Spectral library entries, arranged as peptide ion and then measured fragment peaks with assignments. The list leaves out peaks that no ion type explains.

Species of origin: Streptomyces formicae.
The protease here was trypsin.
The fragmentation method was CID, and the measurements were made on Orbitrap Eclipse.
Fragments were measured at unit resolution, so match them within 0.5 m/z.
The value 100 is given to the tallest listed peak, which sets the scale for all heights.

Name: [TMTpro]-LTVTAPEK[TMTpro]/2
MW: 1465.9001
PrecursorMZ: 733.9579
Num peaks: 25
390.35 6 a1
418.33 28 b1
451.33 23 y1
519.32 16 b2
580.34 3 y2
600.40 7 b3-H2O
618.39 27 b3
619.22 6 b3 iso1
677.39 100 y3
719.46 33 b4
720.26 2 b4 iso1
724.98 31 prec-H2O 2+
748.45 24 y4
749.48 4 y4 iso1
772.49 20 b5-H2O
773.52 3 b5-H2O iso1
790.51 65 b5
791.38 4 b5 iso1
849.48 40 y5
850.53 3 y5 iso1
948.54 19 y6
1016.57 15 b7
1017.58 2 b7 iso1
1049.61 44 y7
1050.57 8 y7 iso1
Assignment confidence: high, 99%

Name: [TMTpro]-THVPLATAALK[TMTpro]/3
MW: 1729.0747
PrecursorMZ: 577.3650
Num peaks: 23
404.23 7 y5 2+
426.71 15 b5 2+
451.27 100 y1
452.28 13 y1 iso1
462.34 36 b6 2+
503.81 45 b7-H2O 2+
512.77 16 b7 2+
539.32 71 b8-H2O 2+
544.93 34 y8 2+
548.30 61 b8 2+
564.42 56 y2
565.36 20 y2 iso1
583.88 49 b9 2+
631.35 4 b10-H2O 2+
635.43 48 y3
640.36 76 b10 2+
642.36 60 b3
643.33 6 b3 iso1
706.41 17 y4
707.44 6 y4 iso1
807.56 10 y5
808.61 4 y5 iso1
878.56 7 y6
Assignment confidence: high, 99%

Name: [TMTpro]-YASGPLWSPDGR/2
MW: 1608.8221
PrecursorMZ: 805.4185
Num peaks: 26
232.11 11 y2
440.22 7 a1
444.20 11 y4
468.29 32 b1
514.24 3 y5-NH3
531.15 15 y5
539.29 23 b2
626.40 12 b3
683.53 6 b4
717.18 4 y6
796.33 19 prec-H2O 2+
865.56 4 a6
893.35 16 b6
927.43 15 y8
984.50 20 y9
1051.57 9 a7
1053.44 3 y10-H2O
1071.47 26 y10
1079.52 31 b7
1142.56 66 y11
1143.53 7 y11 iso1
1148.66 6 b8-H2O
1166.60 32 b8
1167.48 3 b8 iso1
1378.66 100 b10
1379.71 19 b10 iso1
Assignment confidence: high, 99%

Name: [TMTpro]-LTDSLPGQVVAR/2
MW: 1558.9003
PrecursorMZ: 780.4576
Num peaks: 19
418.30 23 b1
519.27 7 b2
634.38 69 b3
721.38 21 b4
726.48 57 y7
727.33 7 y7 iso1
771.46 36 prec-H2O 2+
806.48 6 a5
816.57 9 b5-H2O
834.52 58 b5
839.44 8 y8
926.50 100 y9
927.54 12 y9 iso1
988.43 35 b7
1041.56 12 y10
1142.59 51 y11
1143.53 12 y11 iso1
1314.73 5 b10
1385.81 7 b11
Assignment confidence: high, 99%

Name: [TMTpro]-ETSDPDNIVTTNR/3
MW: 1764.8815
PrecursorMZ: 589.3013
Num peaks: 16
272.18 12 y2-NH3
289.19 11 y2
373.15 10 y3-NH3
390.21 19 y3
434.20 9 b1
491.25 89 y4
515.30 36 y9 2+
532.27 33 b7 2+
616.18 12 y11 2+
622.52 16 b3
638.78 75 b9 2+
689.34 13 b10 2+
737.41 100 b4
738.38 52 b4 iso1
949.52 14 b6
1063.51 28 b7
Assignment confidence: high, 99%

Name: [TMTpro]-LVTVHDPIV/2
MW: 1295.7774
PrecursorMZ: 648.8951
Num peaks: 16
328.18 24 y3
418.33 3 b1
427.76 12 b5 2+
443.22 8 y4
485.24 84 b6 2+
517.37 5 b2
533.88 24 b7 2+
580.29 9 y5
590.34 100 a3
639.89 14 prec-H2O 2+
699.34 4 b4-H2O
717.48 19 b4
718.41 1 b4 iso1
854.55 25 b5
855.50 2 b5 iso1
969.54 79 b6
Assignment confidence: high, 99%